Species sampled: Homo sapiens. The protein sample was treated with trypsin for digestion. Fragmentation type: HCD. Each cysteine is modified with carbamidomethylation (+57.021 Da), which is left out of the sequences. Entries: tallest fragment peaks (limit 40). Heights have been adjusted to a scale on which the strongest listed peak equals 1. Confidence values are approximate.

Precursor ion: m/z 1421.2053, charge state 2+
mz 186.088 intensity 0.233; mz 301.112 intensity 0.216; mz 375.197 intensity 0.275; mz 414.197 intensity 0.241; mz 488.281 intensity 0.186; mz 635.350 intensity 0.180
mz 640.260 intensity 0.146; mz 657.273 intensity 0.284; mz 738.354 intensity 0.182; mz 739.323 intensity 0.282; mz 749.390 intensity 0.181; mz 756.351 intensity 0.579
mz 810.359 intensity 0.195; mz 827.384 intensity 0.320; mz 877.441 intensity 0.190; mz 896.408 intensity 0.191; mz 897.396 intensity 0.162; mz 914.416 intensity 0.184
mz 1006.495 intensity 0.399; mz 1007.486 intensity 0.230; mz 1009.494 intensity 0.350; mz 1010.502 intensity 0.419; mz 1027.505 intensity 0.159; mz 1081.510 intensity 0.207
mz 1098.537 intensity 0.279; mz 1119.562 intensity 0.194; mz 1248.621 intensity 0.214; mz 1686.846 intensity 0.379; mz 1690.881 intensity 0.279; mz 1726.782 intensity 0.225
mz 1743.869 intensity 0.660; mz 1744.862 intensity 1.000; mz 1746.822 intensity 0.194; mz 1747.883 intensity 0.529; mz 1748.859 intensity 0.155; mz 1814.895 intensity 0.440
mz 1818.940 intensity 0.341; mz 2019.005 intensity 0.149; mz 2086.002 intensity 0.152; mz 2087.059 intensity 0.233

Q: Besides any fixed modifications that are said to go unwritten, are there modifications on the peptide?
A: No modification to report.

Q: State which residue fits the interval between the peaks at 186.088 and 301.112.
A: It works out to 115.024, which fits aspartate (D) (residue mass 115.027).

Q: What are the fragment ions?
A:
375.197 y3
488.281 y4
635.350 y5
749.390 y6
877.441 y7
1006.495 y8
1119.562 y9
1248.621 y10
1686.846 y15
1743.869 y16
1814.895 y17
186.088 b2
301.112 b3
414.197 b4
657.273 b6
756.351 b7
827.384 b8
914.416 b9
1027.505 b10
1098.537 b11
640.260 b6-NH3
739.323 b7-NH3
810.359 b8-NH3
896.408 b9-H2O
897.396 b9-NH3
1009.494 b10-H2O
1081.510 b11-NH3
1010.502 b10-H2O 13C
1744.862 y16 13C

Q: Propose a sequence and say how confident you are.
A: NADIDQVASLAGPGGQVEIEQNFLNNK - 0.99

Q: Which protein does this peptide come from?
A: Trimethylguanosine synthase (TGS1, Q96RS0), residues 808 to 834.

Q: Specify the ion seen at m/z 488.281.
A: The m/z 488.281 peak is y4, meaning the last 4 residues (LNNK), charge 1+.

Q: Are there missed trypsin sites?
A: No missed cleavages.

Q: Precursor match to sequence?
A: Computed m/z 1421.2043, giving +0.7 ppm error.